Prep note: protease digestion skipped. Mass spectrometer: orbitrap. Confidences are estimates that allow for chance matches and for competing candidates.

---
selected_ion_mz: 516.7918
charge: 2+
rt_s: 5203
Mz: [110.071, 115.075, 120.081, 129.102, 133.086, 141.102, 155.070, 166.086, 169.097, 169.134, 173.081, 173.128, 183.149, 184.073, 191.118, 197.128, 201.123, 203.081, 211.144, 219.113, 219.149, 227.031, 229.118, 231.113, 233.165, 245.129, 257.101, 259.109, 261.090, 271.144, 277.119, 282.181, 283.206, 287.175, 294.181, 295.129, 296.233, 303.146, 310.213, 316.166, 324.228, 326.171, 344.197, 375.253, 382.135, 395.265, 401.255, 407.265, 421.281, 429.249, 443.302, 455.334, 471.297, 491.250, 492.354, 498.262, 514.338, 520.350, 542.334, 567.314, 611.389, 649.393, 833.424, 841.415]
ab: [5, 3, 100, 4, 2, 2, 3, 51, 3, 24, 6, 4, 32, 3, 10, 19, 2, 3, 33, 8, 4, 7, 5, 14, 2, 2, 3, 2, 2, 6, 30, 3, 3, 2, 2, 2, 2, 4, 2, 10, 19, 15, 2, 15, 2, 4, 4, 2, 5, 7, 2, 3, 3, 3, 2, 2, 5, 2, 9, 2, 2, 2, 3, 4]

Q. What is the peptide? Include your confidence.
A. FAPILPVEF
ID confidence: 99%

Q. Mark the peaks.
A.
120.081 → imm F
141.102 → internal-AP-CO
166.086 → y1
169.097 → internal-AP
169.134 → internal-PV-CO
183.149 → internal-PI-CO
191.118 → a2
197.128 → internal-PV
201.123 → internal-VE-CO
211.144 → internal-PI
219.113 → b2
229.118 → internal-VE
277.119 → y2-H2O
282.181 → internal-API
295.129 → y2
310.213 → internal-LPV
316.166 → b3
324.228 → internal-PIL
326.171 → internal-PVE
395.265 → internal-APIL
401.255 → a4
421.281 → internal-PILP
429.249 → b4
491.250 → y4
514.338 → a5
520.350 → internal-PILPV
542.334 → b5
649.393 → internal-PILPVE